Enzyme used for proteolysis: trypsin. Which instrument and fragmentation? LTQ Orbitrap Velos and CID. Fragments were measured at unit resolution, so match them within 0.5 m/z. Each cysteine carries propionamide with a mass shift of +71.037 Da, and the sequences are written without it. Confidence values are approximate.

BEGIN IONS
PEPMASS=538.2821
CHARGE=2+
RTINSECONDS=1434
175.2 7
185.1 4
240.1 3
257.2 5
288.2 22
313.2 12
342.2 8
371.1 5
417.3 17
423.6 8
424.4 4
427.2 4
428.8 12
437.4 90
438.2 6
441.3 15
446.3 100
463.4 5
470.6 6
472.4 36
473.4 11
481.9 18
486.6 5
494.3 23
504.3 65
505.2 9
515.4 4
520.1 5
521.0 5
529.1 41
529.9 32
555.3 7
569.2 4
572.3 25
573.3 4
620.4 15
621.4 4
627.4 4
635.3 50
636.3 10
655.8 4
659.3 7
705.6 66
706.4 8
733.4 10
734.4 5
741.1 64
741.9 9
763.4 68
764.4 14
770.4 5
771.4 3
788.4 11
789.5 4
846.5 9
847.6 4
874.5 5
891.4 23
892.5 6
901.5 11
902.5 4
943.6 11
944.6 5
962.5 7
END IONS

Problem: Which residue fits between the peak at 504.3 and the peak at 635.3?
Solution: The gap amounts to 131.0; the matching residue is methionine (M) at residue mass 131.0.

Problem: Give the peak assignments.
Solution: y1 +R = 175.2, y2 +I = 288.2, y3 +E = 417.3, y4 +S = 504.3, y5 +M = 635.3, y6 +Q = 763.4, y7 +Q = 891.4, y7(2+) = 446.3, y8 +A = 962.5, y8(2+) = 481.9, b2 +LA = 185.1, b3 +Q = 313.2, b4 +Q = 441.3, b5 +M = 572.3, b6 +S = 659.3, b7 +E = 788.4, b8 +I = 901.5, y7-NH3 = 874.5, y7-H2O(2+) = 437.4, b4-NH3 = 424.4, b5-NH3 = 555.3, b7-H2O = 770.4, precursor-H2O(2+) = 529.1, y4 M+1 = 505.2, b5 M+1 = 573.3, y5 M+1 = 636.3, y6 M+1 = 764.4, b7 M+1 = 789.5, y7 M+1 = 892.5, b8 M+1 = 902.5

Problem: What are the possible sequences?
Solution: LAQQMSEIR [high]